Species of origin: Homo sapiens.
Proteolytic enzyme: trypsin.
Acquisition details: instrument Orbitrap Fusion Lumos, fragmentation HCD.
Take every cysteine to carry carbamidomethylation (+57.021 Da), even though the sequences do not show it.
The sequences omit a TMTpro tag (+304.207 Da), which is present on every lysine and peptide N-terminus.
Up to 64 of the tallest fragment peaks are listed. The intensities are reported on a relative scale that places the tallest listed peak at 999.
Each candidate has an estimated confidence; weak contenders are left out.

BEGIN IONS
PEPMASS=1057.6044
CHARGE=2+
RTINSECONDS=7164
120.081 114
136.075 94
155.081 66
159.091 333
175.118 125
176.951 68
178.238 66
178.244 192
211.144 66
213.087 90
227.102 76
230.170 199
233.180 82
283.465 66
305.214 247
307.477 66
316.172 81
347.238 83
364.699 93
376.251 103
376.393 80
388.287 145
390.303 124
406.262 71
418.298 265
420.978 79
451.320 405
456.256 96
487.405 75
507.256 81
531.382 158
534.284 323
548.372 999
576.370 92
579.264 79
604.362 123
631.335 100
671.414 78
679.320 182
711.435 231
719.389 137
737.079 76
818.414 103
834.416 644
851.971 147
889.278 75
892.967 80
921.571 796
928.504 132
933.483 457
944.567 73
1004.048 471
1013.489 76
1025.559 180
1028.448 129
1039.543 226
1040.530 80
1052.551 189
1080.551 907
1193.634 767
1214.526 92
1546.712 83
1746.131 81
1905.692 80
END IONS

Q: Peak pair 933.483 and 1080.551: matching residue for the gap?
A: Subtraction gives 147.068, which matches the residue mass of phenylalanine (F) (147.068).

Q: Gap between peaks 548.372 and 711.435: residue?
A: Peak-to-peak difference 163.063; matches tyrosine (Y), residue mass 163.063.

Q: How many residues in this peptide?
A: Peptide length = 13 residues.

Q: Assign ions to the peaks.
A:
imm(F) 120.081
imm(Y) 136.075
IP internal 211.144
whole tag 305.214
b1+ 376.251
y1+ 451.320
y2+ 548.372
a3+ 576.370
b3+ 604.362
y3+ 711.435
b4+ 719.389
b5+ 834.416
y5+ 921.571
b6+ 933.483
a7+ 1052.551
b7+ 1080.551
b8+ 1193.634

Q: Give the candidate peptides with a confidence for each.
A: AVEDDVFIPLYPK
How sure: 99%

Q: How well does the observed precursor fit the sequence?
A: theoretical_mz=1057.6051; error=-0.7 ppm.

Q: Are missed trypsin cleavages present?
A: It has none.